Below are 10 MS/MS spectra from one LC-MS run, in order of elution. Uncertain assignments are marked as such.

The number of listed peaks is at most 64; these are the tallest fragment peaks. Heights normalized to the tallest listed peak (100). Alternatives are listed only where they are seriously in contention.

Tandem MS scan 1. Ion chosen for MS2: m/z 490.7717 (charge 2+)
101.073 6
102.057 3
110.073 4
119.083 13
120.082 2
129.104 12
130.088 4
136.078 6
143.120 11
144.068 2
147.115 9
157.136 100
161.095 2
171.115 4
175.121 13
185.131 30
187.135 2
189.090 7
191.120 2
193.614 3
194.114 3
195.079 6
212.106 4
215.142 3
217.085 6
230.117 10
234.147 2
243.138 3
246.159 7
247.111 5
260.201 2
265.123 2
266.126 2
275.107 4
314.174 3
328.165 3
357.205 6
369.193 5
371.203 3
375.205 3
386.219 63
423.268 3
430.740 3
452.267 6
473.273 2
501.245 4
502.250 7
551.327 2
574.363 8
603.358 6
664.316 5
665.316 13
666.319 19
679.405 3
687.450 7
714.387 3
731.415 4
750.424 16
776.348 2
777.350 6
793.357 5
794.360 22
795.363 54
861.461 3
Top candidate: TQAQQYLK isolated at M+1
ID confidence: 0.75
Alternative assignments: something else, 0.25
Neutral mass: 979.529 Da (M+1 peak)
Ions assigned:
y1 +K 147.12
y2 +L 260.20
y3 +Y 423.27
y4 +Q 551.33
y6 +AQ 750.42
b2 +TQ 230.12
y1-H2O 129.10
y1-NH3 130.09
y7-NH3 861.46
b2-H2O 212.11
imm(Q) 101.07
imm(Y) 136.08

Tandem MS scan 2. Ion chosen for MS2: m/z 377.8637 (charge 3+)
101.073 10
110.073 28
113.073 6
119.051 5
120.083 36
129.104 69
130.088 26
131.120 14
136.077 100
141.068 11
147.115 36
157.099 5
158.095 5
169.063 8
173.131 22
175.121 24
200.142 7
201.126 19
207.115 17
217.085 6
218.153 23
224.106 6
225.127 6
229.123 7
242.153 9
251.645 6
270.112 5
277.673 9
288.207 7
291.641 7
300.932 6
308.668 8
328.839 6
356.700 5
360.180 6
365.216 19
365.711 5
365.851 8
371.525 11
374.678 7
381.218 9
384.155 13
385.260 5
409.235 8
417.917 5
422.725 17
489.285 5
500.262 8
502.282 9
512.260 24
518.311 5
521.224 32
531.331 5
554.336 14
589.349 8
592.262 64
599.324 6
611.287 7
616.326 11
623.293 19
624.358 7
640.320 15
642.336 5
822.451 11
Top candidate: QGTDLNHFAK isolated at M+1
ID confidence: 0.99
Theoretical neutral mass: 1129.5516 Da
Explained intensity: 39%
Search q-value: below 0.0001
Organism: Leuconostoc gelidum
Neutral mass: 1130.569 Da (M+1 peak)
Residues whose order the peaks leave open: Q1-T3, D4-L5, H7-F8
Ions assigned:
y1 +K 147.12
y2 +A 218.15
y4 +HF 502.28
y4^2 251.65
y5 +N 616.33
y5^2 308.67
y7^2 +DL 422.73
y1-H2O 129.10
y1-NH3 130.09
y2-H2O 200.14
y2-NH3 201.13
y6-NH3^2 356.70
b2-NH3 169.06
b3-NH3 270.11
b4-H2O 384.16
b6-H2O 611.29
b7-H2O^2 374.68
a1 101.07
a2 158.10
precursor-H2O^3 371.53
imm(H) 110.07
imm(F) 120.08

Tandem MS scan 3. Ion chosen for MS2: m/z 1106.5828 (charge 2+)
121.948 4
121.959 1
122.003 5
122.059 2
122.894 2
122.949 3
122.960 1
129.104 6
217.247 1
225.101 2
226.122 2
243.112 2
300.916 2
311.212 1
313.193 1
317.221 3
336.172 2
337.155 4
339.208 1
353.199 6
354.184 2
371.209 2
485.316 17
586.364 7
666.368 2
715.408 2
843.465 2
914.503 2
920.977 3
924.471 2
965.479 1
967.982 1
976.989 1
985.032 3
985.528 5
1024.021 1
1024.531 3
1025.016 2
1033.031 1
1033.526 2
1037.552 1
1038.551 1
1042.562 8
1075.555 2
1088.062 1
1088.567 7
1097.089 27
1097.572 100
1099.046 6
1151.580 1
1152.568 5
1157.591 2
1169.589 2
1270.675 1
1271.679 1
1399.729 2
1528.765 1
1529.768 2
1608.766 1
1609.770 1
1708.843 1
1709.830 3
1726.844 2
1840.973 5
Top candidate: QNKPSKEELDQAQETPAGIK isolated at M+1
ID confidence: 0.99
Theoretical neutral mass: 2210.1179 Da
Explained intensity: 71%
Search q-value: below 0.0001
Organism: Leuconostoc gelidum
Neutral mass: 2211.151 Da (M+1 peak)
Residues whose order the peaks leave open: Q1-N2, P4-K6, P16-A17, G18-I19
Ions assigned:
y3 +GIK 317.22
y5 +PA 485.32
y6 +T 586.36
y7 +E 715.41
y8 +Q 843.47
y9 +A 914.50
y10 +Q 1042.56
y11 +D 1157.59
y12 +L 1270.68
y13 +E 1399.73
y14 +E 1528.77
y17^2 +PSK 920.98
y18^2 +K 985.03
b2 +QN 243.11
b3 +K 371.21
b10 1169.59
b15 1726.84
b19^2 1033.03
y1-H2O 129.10
y19-NH3^2 1033.53
b2-H2O 225.10
b3-H2O 353.20
b3-NH3 354.18
b6-NH3 666.37
b10-H2O 1151.58
b10-NH3 1152.57
b14-NH3 1608.77
b15-H2O 1708.84
b15-NH3 1709.83
b19-H2O^2 1024.02
precursor-NH3^2 1097.57
int. PAG 226.12
int. KPS 313.19
int. PAGI 339.21
y18^2 13C 985.53
b19-H2O^2 13C 1024.53
y12 13C 1271.68
y14 13C 1529.77
b14-NH3 13C 1609.77

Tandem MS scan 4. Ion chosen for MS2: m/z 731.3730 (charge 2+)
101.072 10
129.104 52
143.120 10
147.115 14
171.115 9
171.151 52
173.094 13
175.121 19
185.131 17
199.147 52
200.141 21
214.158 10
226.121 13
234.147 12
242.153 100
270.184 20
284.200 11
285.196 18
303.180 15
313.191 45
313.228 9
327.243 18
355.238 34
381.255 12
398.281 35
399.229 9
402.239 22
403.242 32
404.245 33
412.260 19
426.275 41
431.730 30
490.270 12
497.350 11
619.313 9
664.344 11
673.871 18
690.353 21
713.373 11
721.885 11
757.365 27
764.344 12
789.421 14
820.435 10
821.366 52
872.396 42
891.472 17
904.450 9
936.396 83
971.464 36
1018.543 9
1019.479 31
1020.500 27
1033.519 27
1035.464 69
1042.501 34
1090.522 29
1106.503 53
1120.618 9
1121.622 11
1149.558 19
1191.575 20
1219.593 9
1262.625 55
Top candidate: AGILAVDGGQM[+15.9949]EGAR isolated at M+1
ID confidence: 0.99
Theoretical neutral mass: 1459.7089 Da
Explained intensity: 45%
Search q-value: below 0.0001
Organism: Leuconostoc gelidum
Neutral mass: 1460.731 Da (M+1 peak)
Residues whose order the peaks leave open: A1-I3, G9-E12, G13-A14
Ions assigned:
y1 +R 175.12
y3 +GA 303.18
y7 764.34
y8 +G 821.37
y9 +D 936.40
y10 +V 1035.46
y11 +A 1106.50
y12 +L 1219.59
b3 +AGI 242.15
b4 +L 355.24
b5 +A 426.28
y8-CH4SO 757.37
y9-CH4SO 872.40
y10-CH4SO 971.46
y11-CH4SO 1042.50
a2 101.07
a3 214.16
a4 327.24
a5 398.28
int. GIL 284.20
int. LAVD 399.23

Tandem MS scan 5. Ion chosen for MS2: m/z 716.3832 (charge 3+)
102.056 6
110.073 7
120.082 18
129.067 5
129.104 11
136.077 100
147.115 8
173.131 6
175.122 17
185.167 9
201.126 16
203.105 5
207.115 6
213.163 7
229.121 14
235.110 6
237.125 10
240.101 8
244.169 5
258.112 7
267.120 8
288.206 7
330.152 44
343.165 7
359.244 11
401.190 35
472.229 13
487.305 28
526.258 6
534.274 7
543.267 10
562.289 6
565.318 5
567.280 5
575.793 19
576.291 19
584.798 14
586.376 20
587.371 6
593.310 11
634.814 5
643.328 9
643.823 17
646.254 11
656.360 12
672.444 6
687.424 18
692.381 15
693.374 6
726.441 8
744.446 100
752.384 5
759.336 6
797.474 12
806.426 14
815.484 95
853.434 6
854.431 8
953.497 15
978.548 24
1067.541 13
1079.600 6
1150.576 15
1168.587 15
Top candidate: VENLHVNFNTYAGTVQAIR isolated at M+1
ID confidence: 0.99
Theoretical neutral mass: 2145.0967 Da
Explained intensity: 70%
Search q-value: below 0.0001
Neutral mass: 2146.128 Da (M+1 peak)
Residues whose order the peaks leave open: V1-E2, L4-H5
Ions assigned:
y1 +R 175.12
y2 +I 288.21
y3 +A 359.24
y4 +Q 487.31
y5 +V 586.38
y6 +T 687.42
y7 +G 744.45
y8 +A 815.48
y9 +Y 978.55
y10 +T 1079.60
b2 +VE 229.12
b3 +N 343.17
b5 +LH 593.31
b6 +V 692.38
b7 +N 806.43
b8 +F 953.50
b9 +N 1067.54
b9^2 534.27
b10 +T 1168.59
b10^2 584.80
y7-H2O 726.44
y8-H2O 797.47
b5-NH3 576.29
b10-H2O 1150.58
b10-H2O^2 575.79
a2 201.13
a5 565.32
int. AG 129.07
int. YA-CO 207.12
int. YA 235.11
imm(E) 102.06
imm(H) 110.07
imm(F) 120.08
imm(Y) 136.08

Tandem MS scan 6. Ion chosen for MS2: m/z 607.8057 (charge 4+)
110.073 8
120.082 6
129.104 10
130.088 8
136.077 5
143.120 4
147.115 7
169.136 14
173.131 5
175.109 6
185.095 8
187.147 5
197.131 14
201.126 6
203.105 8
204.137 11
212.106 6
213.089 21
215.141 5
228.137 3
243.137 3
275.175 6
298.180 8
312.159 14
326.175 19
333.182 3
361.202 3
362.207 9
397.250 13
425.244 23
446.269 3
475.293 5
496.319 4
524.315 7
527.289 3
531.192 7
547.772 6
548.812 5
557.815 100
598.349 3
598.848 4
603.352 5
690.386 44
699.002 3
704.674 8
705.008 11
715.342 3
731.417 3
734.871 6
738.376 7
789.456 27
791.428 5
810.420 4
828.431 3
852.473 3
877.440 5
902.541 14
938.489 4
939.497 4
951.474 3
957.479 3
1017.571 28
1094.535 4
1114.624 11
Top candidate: TTIPN[+0.9840]MGEINFIHELSETNHK isolated at M+2
ID confidence: 0.60
Alternative assignments: TTIPNMGEINFIHELSETNHK isolated at M+3, 0.25; TTIPNMGEIN[+0.9840]FIHELSETNHK isolated at M+2, 0.05
The 1 Da shift has two readings: isotope or deamidation.
Organism: Leuconostoc gelidum
Neutral mass: 2427.194 Da (M+2 peak)
Ions assigned, taking the likeliest candidate:
y1 +K 147.12
y6 715.34
y7 +L 828.43
y8 +E 957.48
y9 +H 1094.54
y9^2 547.77
y12^2 +NFI 734.87
b2 +TT 203.11
y1-H2O 129.10
y1-NH3 130.09
y7-H2O 810.42
b2-H2O 185.10
b3-H2O 298.18
a2 175.11
imm(H) 110.07
imm(F) 120.08

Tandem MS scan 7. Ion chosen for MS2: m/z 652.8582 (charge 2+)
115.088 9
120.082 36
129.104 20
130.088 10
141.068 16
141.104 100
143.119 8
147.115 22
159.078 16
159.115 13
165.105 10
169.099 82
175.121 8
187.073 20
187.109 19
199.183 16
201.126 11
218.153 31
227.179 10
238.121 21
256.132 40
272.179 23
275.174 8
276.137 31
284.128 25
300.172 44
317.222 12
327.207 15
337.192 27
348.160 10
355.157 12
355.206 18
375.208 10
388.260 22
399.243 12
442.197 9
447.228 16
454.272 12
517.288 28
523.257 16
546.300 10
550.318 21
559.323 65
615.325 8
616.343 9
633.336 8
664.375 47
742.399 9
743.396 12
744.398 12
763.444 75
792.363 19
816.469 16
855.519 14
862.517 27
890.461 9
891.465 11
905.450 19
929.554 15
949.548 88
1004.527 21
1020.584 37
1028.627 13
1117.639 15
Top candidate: ADPASVVFEAVAK isolated at M+1
ID confidence: 0.99
Theoretical neutral mass: 1302.6820 Da
Explained intensity: 63%
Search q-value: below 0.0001
Neutral mass: 1303.702 Da (M+1 peak)
Residues whose order the peaks leave open: A1-D2, F8-E9
Ions assigned:
y1 +K 147.12
y2 +A 218.15
y3 +V 317.22
y4 +A 388.26
y6 +FE 664.38
y7 +V 763.44
y8 +V 862.52
y9 +S 949.55
y10 +A 1020.58
y11 +P 1117.64
y11^2 559.32
b2 +AD 187.07
b3 +P 284.13
b5 +AS 442.20
y1-H2O 129.10
y1-NH3 130.09
y2-NH3 201.13
y11-H2O^2 550.32
b6-H2O 523.26
a2 159.08
a3 256.13
int. PA-CO 141.10
int. SV-CO 159.12
int. PA 169.10
int. SV 187.11
int. FEA 348.16
int. VFEA 447.23
int. PASVV 454.27
imm(F) 120.08

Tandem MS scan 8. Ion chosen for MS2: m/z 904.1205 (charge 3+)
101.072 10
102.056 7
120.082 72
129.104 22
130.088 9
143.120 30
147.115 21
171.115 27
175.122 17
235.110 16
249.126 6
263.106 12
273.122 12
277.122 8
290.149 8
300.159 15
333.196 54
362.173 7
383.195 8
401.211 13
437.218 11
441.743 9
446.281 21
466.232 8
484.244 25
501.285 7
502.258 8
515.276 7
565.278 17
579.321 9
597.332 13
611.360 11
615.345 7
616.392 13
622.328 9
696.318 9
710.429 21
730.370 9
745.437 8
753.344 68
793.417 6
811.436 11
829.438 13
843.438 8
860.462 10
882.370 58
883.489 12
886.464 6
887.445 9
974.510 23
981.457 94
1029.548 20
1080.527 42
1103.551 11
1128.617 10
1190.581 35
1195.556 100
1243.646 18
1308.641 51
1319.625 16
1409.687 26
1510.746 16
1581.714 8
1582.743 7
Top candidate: SGQKPLVGDFVDFESENDEGLIWK isolated at M+1
ID confidence: 0.99
Theoretical neutral mass: 2708.2970 Da
Explained intensity: 38%
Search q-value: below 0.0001
Neutral mass: 2709.340 Da (M+1 peak)
Residues whose order the peaks leave open: S1-Q3, K4-L6, G8-D9, G20-L21
Ions assigned:
y1 +K 147.12
y2 +W 333.20
y3 +I 446.28
y5 +GL 616.39
y6 +E 745.44
y7 +D 860.46
y8 +N 974.51
y9 +E 1103.55
y10 +S 1190.58
y11 +E 1319.63
y13 +DF 1581.71
b3 +SGQ 273.12
b6 +KPL 611.36
b7 +V 710.43
b9^2 +GD 441.74
b10 +F 1029.55
b10^2 515.28
b11 +V 1128.62
b12 +D 1243.65
b12^2 622.33
y1-H2O 129.10
y1-NH3 130.09
y7-NH3 843.44
int. EGL 300.16
int. DFV 362.17
imm(Q) 101.07
imm(E) 102.06
imm(F) 120.08

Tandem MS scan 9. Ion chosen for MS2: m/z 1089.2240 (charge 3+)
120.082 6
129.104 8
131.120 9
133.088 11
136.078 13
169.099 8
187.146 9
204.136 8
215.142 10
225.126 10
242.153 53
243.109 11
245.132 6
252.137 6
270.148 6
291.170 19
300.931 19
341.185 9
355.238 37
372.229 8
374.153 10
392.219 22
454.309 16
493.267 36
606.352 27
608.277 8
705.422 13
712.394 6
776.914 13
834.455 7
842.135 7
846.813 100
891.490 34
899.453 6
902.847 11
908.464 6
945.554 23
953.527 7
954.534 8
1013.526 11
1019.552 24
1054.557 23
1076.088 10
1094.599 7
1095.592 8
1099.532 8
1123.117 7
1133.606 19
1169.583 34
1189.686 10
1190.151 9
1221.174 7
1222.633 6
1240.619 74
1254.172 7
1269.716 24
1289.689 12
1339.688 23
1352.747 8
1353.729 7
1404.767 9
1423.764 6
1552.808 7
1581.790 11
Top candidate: LQLVFDKTPFYAEMGGQVADYGEVLTTSGK isolated at M+1
ID confidence: 0.99
Theoretical neutral mass: 3263.6060 Da
Explained intensity: 60%
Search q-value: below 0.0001
Organism: Leuconostoc gelidum
Neutral mass: 3264.650 Da (M+1 peak)
Residues whose order the peaks leave open: L1-Q2, F5-T8, P9-F10, G22-E23, G29-K30
Ions assigned:
y2 +GK 204.14
y3 +S 291.17
y4 +T 392.22
y5 +T 493.27
y6 +L 606.35
y7 +V 705.42
y9 +GE 891.49
y10 +Y 1054.56
y11 +D 1169.58
y12 +A 1240.62
y13 +V 1339.69
y16 +GGQ 1581.79
b2 +LQ 242.15
b3 +L 355.24
b4 +V 454.31
b8 945.55
b10 +PF 1189.69
b11 +Y 1352.75
b12 +A 1423.76
b12^2 712.39
b13 +E 1552.81
b13^2 776.91
b16^2 +MGG 899.45
y1-H2O 129.10
b2-NH3 225.13
int. LT-CO 187.15
int. LT 215.14
int. GGQ 243.11
int. PF 245.13
int. MGGQ 374.15
int. PFYAE 608.28
imm(F) 120.08
imm(Y) 136.08

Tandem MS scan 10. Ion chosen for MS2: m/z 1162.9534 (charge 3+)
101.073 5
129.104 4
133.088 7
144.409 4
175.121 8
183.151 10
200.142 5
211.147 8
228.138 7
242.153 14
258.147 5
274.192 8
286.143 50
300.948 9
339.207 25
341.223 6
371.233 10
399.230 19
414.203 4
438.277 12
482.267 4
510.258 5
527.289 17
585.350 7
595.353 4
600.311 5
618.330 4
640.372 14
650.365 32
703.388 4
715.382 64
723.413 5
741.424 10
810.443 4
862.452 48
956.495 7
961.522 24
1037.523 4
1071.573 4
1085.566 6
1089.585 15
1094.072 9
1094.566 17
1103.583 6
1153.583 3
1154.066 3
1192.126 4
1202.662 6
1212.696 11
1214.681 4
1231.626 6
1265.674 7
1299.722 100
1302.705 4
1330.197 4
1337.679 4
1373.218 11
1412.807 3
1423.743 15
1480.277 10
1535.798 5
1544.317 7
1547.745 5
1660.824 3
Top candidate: ADVIQLTSQFQDQLDKENIPLQVFPSQEVR isolated at M+1
ID confidence: 0.99
Theoretical neutral mass: 3484.7838 Da
Explained intensity: 88%
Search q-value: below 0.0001
Organism: Leuconostoc gasicomitatum
Neutral mass: 3485.838 Da (M+1 peak)
Residues whose order the peaks leave open: A1-V3, S8-Q9, Q11-N18, S26-E28
Ions assigned:
y1 +R 175.12
y2 +V 274.19
y5 +SQE 618.33
y6 +P 715.38
y7 +F 862.45
y8 +V 961.52
y9 +Q 1089.59
y10 +L 1202.66
y11 +P 1299.72
y11^2 650.37
y12 +I 1412.81
y20^2 1192.13
y21^2 +F 1265.67
y23^2 +SQ 1373.22
y24^2 +T 1423.74
y25^2 +L 1480.28
y26^2 +Q 1544.32
b3 +ADV 286.14
b4 +I 399.23
b5 +Q 527.29
b6 +L 640.37
b7 +T 741.42
b10 +SQF 1103.58
b18^2 1037.52
b19^2 +I 1094.07
y5-H2O 600.31
y9-H2O 1071.57
y26-NH3^2 1535.80
b5-NH3 510.26
b7-H2O 723.41
b8-H2O 810.44
b10-H2O 1085.57
a3 258.15
a4 371.23
int. IP-CO 183.15
int. NI-CO 200.14
int. IP 211.15
int. NI 228.14
int. IQ 242.15
int. PLQ 339.21
int. VIQ 341.22
int. NIPL 438.28
int. PLQVF 585.35
imm(Q) 101.07
b19^2 13C 1094.57

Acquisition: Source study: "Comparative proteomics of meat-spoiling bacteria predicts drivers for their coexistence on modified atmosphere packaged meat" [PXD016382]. Recorded for this sample: material: bacterial cells; medium: meat simulation medium; time: exponential growth phase. The proteins had been digested by trypsin. Fragment spectra were generated by HCD and measured on Q Exactive HF-X.